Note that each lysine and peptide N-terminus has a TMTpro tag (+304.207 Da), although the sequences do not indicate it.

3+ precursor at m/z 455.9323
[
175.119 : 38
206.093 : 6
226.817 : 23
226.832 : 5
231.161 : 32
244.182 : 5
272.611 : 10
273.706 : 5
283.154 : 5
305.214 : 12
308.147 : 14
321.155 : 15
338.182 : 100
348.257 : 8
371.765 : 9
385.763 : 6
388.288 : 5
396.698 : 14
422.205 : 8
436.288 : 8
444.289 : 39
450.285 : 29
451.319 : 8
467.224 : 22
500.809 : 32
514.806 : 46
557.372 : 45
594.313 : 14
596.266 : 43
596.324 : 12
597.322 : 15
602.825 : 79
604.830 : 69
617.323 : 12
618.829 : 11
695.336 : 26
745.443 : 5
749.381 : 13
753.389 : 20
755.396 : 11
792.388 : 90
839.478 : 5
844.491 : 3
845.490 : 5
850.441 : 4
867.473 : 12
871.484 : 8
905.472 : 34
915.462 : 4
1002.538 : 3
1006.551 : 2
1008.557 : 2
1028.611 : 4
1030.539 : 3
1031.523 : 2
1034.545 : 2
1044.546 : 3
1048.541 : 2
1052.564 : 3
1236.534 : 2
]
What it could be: {"RIPVEEYR": "99%"}
Modified residues: only the fixed ones
Elemental formula: C55[13C]7H101N15[15N]2O17
Precursor error: +1.0 ppm
Explained intensity: 52%
Organism: Bdellovibrio bacteriovorus
Neutral mass: 1364.775 Da
Interpreted peaks: y1 175.119; b1²⁺ 231.161; intact tag 305.214; y2-NH3 321.155; y2 338.182; b4²⁺ 385.763; y6²⁺ 396.698; b5²⁺ 450.285; y3 467.224; b6²⁺ 514.806; b2-NH3 557.372; y4 596.266; y5 695.336; y6 792.388; y7 905.472; b6 1028.611

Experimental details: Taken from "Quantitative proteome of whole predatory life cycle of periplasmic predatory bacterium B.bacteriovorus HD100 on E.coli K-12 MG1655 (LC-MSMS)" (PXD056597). Species sampled: Bdellovibrio bacteriovorus HD100. Sample details: strain: HD100 and K-12 MG1655; material: cell pellet; genotype: wild type; medium: Ca/HEPES buffer. Peptides were produced with trypsin as the protease. Which instrument? Orbitrap Fusion Lumos.